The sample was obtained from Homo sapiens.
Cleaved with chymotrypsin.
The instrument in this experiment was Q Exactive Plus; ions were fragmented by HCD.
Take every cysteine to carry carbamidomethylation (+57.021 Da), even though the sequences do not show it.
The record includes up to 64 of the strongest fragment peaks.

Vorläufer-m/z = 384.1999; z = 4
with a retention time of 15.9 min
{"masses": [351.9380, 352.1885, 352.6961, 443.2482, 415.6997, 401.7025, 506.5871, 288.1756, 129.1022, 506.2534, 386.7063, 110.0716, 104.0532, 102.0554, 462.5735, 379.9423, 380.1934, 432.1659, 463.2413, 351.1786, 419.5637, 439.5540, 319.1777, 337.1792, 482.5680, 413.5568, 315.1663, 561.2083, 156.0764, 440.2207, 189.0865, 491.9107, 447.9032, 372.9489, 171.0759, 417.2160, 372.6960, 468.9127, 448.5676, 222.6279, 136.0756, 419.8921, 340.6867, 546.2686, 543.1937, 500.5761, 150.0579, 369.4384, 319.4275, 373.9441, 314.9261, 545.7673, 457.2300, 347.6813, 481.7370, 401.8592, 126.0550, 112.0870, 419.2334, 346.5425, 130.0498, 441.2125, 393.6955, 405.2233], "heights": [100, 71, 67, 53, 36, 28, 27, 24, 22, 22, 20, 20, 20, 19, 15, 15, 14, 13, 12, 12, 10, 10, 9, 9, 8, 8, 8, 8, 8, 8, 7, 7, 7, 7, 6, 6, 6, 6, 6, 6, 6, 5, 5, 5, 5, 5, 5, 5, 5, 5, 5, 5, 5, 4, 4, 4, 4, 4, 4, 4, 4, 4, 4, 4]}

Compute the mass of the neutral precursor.
Neutral mass = 4 × (m/z − 1.00728) = 1532.770 Da.

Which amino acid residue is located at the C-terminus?
Glutamate [E].

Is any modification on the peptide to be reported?
No, none to report.

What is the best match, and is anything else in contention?
1. MRRQEELRRME (0.99)

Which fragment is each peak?
y(5)^2 at 352.6961, y(6)^2 at 417.2160, y(7)^2 at 481.7370, y(8)^2 at 545.7673, b(3)^2 at 222.6279, b(5)^2 at 351.1786, b(6)^2 at 415.6997, b(7)^3 at 315.1663, b(9)^3 at 419.2334, y(1)-H2O at 130.0498, precursor-NH3^4 at 379.9423, E immonium at 102.0554, M immonium at 104.0532, R-NH3 immonium at 112.0870, precursor-NH3^4 13C at 380.1934, y(8)^2 13C at 546.2686

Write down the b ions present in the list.
b3, b5, b6, b7 and b9.

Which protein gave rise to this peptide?
Non-POU domain-containing octamer-binding protein (NONO, Q15233), residues 317 to 327; it is shared, with other genes numbering 1.

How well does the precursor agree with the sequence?
m/z (calc) = 384.1989; error = +2.7 ppm.

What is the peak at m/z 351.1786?
The ion b(5)^2 gives the peak at m/z 351.1786; it corresponds to the first 5 residues (MRRQE), charge 2+.